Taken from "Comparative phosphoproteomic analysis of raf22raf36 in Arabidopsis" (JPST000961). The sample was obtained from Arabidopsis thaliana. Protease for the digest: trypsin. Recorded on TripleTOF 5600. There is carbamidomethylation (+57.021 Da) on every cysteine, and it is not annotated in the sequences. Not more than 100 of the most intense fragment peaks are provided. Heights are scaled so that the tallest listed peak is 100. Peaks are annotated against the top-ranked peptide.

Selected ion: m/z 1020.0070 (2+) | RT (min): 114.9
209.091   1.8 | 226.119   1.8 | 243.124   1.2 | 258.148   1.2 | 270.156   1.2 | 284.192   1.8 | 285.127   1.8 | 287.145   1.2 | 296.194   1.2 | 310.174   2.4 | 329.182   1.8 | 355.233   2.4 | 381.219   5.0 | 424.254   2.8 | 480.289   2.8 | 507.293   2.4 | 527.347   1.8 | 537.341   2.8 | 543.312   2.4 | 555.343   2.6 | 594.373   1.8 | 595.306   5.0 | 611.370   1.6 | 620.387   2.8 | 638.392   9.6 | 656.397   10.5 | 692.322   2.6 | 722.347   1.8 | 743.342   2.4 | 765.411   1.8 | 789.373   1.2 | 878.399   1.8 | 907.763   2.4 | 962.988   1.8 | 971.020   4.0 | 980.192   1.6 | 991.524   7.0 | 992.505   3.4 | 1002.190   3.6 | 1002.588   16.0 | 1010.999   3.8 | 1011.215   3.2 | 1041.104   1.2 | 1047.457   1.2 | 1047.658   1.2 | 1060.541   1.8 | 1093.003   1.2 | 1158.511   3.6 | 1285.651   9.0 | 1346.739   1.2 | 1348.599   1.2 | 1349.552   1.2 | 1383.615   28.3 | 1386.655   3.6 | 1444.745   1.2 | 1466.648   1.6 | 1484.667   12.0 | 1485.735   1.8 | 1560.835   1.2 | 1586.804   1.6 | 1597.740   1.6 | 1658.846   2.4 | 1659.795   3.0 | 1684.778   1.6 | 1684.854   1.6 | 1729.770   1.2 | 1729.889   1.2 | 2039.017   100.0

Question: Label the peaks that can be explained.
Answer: 1383.615 is y12 | 1484.667 is y13 | 656.397 is b7 | 638.392 is b7-H2O | 1285.651 is y12-H3PO4 | 991.524 is y9 | 381.219 is y3 | 595.306 is y5 | 971.020 is p-H3PO4 2+ | 1010.999 is p-H2O 2+ | 1158.511 is y10 | 424.254 is b5-H2O | 480.289 is y4 | 537.341 is b6-H2O | 555.343 is b6 | 692.322 is y12 2+ | 310.174 is y2 | 355.233 is b4 | 226.119 is int PQ | 284.192 is b3 | 329.182 is int AVAS | 765.411 is y7 | 878.399 is y16 2+ | 1060.541 is y10-H3PO4 | 1586.804 is y15-H3PO4 | 1466.648 is y13-H2O | 1597.740 is y14 | 1684.778 is y15 | 1346.739 is b14-H3PO4 | 1560.835 is b16-H3PO4

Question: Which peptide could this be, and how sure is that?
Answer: IAVASLTPQS[Phospho]PEGIDVAYK
Probability: 99%